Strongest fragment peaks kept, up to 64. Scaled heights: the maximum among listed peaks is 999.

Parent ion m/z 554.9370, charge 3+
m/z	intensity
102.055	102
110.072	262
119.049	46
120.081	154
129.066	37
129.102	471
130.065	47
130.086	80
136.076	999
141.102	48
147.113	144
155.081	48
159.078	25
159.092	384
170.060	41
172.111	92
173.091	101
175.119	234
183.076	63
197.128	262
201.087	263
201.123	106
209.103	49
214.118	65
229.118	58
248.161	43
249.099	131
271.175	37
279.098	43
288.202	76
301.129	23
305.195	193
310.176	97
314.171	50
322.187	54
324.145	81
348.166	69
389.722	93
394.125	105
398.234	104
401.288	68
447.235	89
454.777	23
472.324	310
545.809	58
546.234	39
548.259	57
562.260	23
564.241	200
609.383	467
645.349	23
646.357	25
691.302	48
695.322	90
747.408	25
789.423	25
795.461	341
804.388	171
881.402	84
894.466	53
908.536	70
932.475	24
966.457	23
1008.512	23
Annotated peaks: y1 = 147.113; y2 = 310.176; y3 = 447.235; y4 = 562.260; y5 = 691.302; y6 = 804.388; y7 = 932.475; y1-H2O = 129.102; y1-NH3 = 130.086; a2 = 197.128; int YDD = 394.125; immonium E = 102.055; immonium H = 110.072; immonium Y = 136.076
Candidate peptides:
1) (-17.03)-QLYDDLKLEDHYK	0.99
Modified residues: cyclisation to pyroglutamate on the N-terminus; Molecular formula: C76H111N17O25; Monoisotopic mass: 1661.7937 Da; Intensity explained: 37%; Protein match: Farnesyl pyrophosphate synthase (fpp, Q92250); Location: 295-307; Organism: Neurospora crassa; Neutral mass: 1661.789 Da; Residues whose order the peaks leave open: Q1-L6

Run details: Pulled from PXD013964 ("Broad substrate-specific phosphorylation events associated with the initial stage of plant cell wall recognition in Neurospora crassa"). Sample origin: Neurospora crassa. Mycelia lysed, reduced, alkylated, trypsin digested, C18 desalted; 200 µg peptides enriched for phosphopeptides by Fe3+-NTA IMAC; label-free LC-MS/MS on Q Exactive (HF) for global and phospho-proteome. Experimental condition: strain: FGSC 2489; genotype: wild type; medium: Vogel's salts, pre-grown on 2% sucrose; treatment: glucomannodextrins; dose: 2 mM; time: 2 minute. The enzyme used for digestion was trypsin.